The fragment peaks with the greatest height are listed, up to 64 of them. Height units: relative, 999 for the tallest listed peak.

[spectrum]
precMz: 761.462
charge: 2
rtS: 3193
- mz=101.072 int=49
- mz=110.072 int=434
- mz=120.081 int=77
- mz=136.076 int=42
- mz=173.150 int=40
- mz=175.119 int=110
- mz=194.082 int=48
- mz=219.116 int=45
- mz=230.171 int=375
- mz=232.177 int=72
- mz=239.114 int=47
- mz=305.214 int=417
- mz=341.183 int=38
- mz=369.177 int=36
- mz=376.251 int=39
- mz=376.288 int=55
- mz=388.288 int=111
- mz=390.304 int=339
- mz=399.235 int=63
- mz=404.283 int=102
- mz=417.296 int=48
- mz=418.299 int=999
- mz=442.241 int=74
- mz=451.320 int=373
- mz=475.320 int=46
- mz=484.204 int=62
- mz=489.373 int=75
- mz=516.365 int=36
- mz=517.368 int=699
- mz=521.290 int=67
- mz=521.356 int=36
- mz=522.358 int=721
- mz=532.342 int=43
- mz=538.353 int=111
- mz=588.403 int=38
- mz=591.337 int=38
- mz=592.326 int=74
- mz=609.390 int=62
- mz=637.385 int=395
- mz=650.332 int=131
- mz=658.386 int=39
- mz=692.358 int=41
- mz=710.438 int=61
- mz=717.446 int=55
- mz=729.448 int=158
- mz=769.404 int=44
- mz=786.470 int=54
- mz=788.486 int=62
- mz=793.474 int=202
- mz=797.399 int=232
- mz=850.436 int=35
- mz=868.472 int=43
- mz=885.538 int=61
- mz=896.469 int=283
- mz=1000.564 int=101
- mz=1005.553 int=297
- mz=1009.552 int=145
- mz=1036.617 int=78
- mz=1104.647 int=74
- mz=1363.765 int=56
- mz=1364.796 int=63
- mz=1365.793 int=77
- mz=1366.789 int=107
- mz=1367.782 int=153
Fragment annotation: y1 (451.320), y2 (522.358), y3 (637.385), y5 (793.474), y7 (1005.553), b1 (418.299), b2 (517.368), b4 (729.448), b5 (786.470), b6 (885.538), b7 (1000.564), a1 (390.304), a2 (489.373), internal VPDG (369.177), internal PDGVN(+0.98) (484.204), intact tag (305.214)
Assignment: (+304.21)-IVPDGVN(+0.98)AK(+304.21)
Confidence in the match: firm, 99%
Could also be: none close
Formula: C56[13C]14H118N12[15N]4O20 | Monoisotopic mass: 1520.9059 Da | Backbone bonds with an ion: 7 of 8 | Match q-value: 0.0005 | Precursor neutral mass: 1520.909 Da | Residues the ladder does not order: P3-D4

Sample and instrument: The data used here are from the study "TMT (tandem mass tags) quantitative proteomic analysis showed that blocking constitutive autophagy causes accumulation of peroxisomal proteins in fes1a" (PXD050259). Origin (species): Arabidopsis thaliana. Experimental condition: material: seedlings; medium: MS solid medium. Cleavage enzyme: trypsin. The instrument was Q Exactive HF, and the fragmentation method was HCD.